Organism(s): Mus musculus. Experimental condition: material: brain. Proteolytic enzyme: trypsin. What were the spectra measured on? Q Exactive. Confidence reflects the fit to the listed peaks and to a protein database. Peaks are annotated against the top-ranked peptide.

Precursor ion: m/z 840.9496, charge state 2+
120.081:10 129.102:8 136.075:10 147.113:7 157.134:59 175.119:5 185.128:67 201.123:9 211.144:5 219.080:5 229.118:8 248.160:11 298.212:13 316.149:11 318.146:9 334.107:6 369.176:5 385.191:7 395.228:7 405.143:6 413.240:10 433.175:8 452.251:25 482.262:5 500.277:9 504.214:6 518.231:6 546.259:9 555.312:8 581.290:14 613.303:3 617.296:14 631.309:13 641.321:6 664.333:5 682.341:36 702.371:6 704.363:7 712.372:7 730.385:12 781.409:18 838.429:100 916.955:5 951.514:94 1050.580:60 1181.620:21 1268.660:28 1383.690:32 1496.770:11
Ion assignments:
ion	m/z
y1 +K	147.113
y2 +T	248.160
y3 +F	395.228
y4 +G	452.251
y5 +E	581.290
y6 +T	682.341
y7 +V	781.409
y8 +G	838.429
y9 +I	951.514
y10 +V	1050.580
y11 +M	1181.620
y12 +S	1268.660
b2 +AL	185.128
b3 +L	298.212
y1-H2O	129.102
y6-H2O	664.333
b5-NH3	482.262
b6-NH3	613.303
b7-NH3	712.372
a2	157.134
int(VT)	201.123
int(SM)	219.080
int(SMV)	318.146
F immonium	120.081
First choice: ALLNSMVIGVTEGFTK selected as M+1 0.90
Monoisotopic mass: 1678.8964 Da
Share of listed intensity explained: 73%
Cleavages seen: 14 of 15
Observed mass: 1679.885 Da (M+1 peak)
Order taken from the database: A1-L2